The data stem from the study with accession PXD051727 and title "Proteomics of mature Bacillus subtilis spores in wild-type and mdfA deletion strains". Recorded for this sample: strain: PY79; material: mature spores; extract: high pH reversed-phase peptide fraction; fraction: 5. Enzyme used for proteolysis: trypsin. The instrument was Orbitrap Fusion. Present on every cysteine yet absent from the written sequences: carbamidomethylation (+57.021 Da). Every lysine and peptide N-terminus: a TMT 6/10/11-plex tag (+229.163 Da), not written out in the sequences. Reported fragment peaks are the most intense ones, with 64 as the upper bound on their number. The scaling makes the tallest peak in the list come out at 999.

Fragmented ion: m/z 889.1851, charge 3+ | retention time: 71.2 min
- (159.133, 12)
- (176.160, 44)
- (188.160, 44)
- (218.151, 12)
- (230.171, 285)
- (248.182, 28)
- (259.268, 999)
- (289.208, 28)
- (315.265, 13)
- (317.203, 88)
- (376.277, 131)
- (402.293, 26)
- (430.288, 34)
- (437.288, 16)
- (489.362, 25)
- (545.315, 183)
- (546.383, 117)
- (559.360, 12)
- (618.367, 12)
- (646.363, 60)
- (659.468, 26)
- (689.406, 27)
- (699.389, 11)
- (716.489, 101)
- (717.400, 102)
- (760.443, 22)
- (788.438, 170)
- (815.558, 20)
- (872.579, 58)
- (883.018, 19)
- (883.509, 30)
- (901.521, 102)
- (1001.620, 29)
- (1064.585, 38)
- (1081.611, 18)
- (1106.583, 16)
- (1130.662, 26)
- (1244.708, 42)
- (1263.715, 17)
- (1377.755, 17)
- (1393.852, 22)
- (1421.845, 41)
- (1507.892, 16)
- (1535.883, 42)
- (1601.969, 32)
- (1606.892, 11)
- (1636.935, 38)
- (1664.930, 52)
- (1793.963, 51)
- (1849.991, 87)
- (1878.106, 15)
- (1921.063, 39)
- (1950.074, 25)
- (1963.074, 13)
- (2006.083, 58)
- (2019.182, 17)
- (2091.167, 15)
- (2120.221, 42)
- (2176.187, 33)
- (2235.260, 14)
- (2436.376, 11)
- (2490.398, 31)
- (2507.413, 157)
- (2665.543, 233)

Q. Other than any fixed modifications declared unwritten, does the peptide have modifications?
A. No.

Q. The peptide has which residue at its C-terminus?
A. K (lysine).

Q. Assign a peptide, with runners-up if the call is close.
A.
1. SIDTAAIYKNEEGVGIGIK	0.99

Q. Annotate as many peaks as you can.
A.
- cleaved tag, 230.171
- precursor+, 2665.543
- b3+, 545.315
- b6+, 788.438
- y1+, 376.277
- y3+, 546.383
- b7+, 901.521
- b5+, 717.400
- y5+, 716.489
- b1+, 317.203
- b4+, 646.363
- y7+, 872.579
- b11+, 1664.930
- b12+, 1793.963
- b10+, 1535.883
- y10+, 1244.708
- b9+, 1421.845
- a11+, 1636.935
- b8+, 1064.585
- b2+, 430.288
- y11+, 1601.969
- precursor-NH3+++, 883.509
- y8+, 1001.620
- a1+, 289.208
- a5+, 689.406
- a2+, 402.293
- y9+, 1130.662
- y4+, 659.468
- b14+, 1950.074
- y2+, 489.362
- a6+, 760.443
- a9+, 1393.852
- y6+, 815.558
- y12++, 883.018
- a10+, 1507.892
- y13+, 1878.106
- a4+, 618.367
- b5-H2O+, 699.389

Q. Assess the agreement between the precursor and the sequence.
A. Calculated m/z 889.1842 implies an error of +1.1 ppm.

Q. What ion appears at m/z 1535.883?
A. The ion b10+ accounts for m/z 1535.883: the first 10 residues (SIDTAAIYKN), charge 1+.

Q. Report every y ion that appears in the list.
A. y1, y2, y3, y4, y5, y6, y7, y8, y9, y10, y11, y12 and y13.

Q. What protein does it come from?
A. Glyoxal reductase (yvgN, O32210), residues 47 to 65.